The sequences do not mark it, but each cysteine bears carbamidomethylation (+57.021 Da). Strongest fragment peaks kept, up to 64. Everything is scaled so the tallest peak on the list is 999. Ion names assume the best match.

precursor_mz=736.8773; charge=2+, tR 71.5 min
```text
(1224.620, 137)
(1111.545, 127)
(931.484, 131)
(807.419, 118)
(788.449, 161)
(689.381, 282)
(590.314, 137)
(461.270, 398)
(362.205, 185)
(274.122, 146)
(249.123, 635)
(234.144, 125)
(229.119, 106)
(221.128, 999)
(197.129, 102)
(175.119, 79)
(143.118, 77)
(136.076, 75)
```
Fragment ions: 221.128 is a2; 249.123 is b2; 461.270 is y4; 689.381 is y6; 362.205 is b3; 788.449 is y7; 274.122 is int. LC; 590.314 is y5; 1224.620 is y10; 1111.545 is b9; 234.144 is y2; 229.119 is int. VE; 136.076 is imm Y
Candidate: TFLCYVVEVQSK (very strong)
PTMs: only the fixed ones | Precursor error: +1.3 ppm | Intensity explained: 87% | Bonds covered: 8 of 11 | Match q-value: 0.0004 | Protein match: C->U-editing enzyme APOBEC-2 (Apobec2, Q9WV35) | Protein's organism: Mus musculus

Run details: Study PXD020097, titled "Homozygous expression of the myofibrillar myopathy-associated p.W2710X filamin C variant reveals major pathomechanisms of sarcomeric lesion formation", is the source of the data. The sample was sourced from Mus musculus. Conditions of this sample: material: soleus muscle fiber sarcoplasm, laser-microdissected; extract: tryptic digest. Proteins were proteolysed with trypsin. The data come from Q Exactive.